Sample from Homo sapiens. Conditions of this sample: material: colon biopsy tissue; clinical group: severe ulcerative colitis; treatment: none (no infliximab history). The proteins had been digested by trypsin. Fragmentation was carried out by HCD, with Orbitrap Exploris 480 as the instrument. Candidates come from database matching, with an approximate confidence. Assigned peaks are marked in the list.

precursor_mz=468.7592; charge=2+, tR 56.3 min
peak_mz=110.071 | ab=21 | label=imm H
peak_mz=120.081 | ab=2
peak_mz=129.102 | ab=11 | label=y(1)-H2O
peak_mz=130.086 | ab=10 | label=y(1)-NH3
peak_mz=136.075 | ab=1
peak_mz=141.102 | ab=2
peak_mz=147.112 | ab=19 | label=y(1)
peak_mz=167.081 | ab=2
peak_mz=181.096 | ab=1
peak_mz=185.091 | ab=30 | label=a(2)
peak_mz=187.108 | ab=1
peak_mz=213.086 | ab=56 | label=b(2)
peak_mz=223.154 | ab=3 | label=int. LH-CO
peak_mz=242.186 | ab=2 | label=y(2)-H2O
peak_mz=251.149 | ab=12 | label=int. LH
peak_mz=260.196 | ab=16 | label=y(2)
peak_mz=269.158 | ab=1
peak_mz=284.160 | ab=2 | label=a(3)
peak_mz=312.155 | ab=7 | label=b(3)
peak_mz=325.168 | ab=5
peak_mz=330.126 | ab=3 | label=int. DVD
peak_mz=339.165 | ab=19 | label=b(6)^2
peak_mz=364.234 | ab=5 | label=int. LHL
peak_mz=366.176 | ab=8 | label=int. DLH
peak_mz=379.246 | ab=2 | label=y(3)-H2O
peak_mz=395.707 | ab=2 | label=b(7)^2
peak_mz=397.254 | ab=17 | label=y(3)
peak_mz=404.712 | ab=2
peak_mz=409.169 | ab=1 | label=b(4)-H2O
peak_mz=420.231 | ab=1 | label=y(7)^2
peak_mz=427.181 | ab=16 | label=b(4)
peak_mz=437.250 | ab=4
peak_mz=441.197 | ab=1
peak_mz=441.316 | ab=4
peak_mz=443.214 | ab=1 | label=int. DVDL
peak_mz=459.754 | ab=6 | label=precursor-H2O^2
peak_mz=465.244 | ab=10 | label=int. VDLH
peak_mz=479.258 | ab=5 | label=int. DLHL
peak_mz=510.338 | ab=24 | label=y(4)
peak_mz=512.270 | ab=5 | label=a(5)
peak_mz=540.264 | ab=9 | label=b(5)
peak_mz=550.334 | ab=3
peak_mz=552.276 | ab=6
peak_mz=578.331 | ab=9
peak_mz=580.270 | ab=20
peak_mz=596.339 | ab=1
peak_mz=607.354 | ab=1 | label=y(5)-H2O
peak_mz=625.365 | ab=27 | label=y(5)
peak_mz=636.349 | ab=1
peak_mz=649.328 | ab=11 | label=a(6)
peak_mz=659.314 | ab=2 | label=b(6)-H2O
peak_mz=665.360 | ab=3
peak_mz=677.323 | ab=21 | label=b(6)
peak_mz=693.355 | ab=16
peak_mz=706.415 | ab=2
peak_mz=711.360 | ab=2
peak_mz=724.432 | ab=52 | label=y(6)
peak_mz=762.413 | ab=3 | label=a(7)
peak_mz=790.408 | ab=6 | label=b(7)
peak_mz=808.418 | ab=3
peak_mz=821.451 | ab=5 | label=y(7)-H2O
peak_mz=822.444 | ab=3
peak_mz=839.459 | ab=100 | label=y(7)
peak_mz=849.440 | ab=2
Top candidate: PDVDLHLK 99%
Mods: none; Monoisotopic mass: 935.5076 Da; Backbone bonds with an ion: 7 of 7; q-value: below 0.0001; From protein: Neuroblast differentiation-associated protein AHNAK (AHNAK, Q09666); Taxon: Homo sapiens; Observed mass: 935.504 Da; Residues whose order the peaks leave open: none